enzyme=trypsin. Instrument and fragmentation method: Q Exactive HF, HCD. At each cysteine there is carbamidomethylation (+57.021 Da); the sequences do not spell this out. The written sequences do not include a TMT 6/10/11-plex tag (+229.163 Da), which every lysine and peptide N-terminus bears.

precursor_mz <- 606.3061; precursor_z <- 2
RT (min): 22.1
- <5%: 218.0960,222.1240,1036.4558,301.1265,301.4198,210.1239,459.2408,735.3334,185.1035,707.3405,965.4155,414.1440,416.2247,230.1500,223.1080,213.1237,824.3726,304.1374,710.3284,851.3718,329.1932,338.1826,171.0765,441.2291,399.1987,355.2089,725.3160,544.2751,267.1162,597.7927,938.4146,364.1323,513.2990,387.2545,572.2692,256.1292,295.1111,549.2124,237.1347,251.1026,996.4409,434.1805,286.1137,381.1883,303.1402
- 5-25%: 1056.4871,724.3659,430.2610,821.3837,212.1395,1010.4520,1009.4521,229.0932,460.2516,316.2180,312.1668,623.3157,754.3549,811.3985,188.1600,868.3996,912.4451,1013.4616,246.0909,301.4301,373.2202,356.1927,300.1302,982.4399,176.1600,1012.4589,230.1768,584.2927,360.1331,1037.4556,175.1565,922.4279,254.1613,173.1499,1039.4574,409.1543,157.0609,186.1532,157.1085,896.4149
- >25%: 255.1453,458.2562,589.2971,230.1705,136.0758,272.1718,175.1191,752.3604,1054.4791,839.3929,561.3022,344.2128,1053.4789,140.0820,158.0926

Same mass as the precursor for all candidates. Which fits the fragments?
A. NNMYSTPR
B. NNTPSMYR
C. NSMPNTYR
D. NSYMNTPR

NNMYSTPR, listed as A. Match counts for b and y ions: 12 for A, 6 for B, 4 for C and 6 for D.

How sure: 0.99
Marked peaks:
mz,ion
136.0758,Imm-Y
157.1085,y1-H2O+
158.0926,y1-NH3+
175.1191,y1+
218.0960,int. NM-CO
223.1080,int. YS-CO
230.1705,cleaved tag
246.0909,int. NM
251.1026,int. YS
254.1613,y2-H2O+
255.1453,y2-NH3+
267.1162,int. MY-CO
272.1718,y2+
295.1111,int. MY
316.2180,a1+
344.2128,b1+
355.2089,y3-H2O+
356.1927,y3-NH3+
373.2202,y3+
409.1543,int. NMY
430.2610,a2+
441.2291,b2-NH3+
458.2562,b2+
460.2516,y4+
561.3022,a3+
572.2692,b3-NH3+
589.2971,b3+
597.7927,prec-NH3++
623.3157,y5+
724.3659,a4+
735.3334,b4-NH3+
752.3604,b4+
754.3549,y6+
811.3985,a5+
821.3837,b5-H2O+
839.3929,b5+
851.3718,y7-NH3+
868.3996,y7+
922.4279,b6-H2O+